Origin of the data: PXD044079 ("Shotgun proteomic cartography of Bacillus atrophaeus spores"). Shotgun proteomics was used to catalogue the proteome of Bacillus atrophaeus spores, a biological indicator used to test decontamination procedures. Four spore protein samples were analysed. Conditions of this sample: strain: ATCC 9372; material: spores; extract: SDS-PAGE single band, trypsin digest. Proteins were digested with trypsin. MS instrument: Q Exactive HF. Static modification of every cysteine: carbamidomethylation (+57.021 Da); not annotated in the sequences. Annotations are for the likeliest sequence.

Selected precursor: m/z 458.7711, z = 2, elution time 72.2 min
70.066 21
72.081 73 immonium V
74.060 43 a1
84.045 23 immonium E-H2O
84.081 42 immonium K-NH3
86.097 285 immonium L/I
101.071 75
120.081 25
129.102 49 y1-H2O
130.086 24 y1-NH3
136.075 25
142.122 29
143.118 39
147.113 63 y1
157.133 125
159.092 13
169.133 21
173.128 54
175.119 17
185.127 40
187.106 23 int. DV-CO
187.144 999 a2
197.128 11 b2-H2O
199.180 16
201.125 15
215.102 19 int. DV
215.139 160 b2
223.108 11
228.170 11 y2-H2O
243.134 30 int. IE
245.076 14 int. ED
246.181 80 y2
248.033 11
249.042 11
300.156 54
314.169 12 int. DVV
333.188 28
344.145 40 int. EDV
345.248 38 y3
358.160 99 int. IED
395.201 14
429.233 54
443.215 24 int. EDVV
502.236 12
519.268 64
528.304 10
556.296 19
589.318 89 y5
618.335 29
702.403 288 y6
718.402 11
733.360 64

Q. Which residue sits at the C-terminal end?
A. Lysine (K)

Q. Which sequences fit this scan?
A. TIIEDVVK
Estimated probability: 0.99
Looks chimeric with: ALDVWGTR, charge 2, m/z 459.25; its peaks: y1 175.119, b2 185.127, b3 300.156, y3 333.188, y4 519.268, y5 618.335, y6 733.360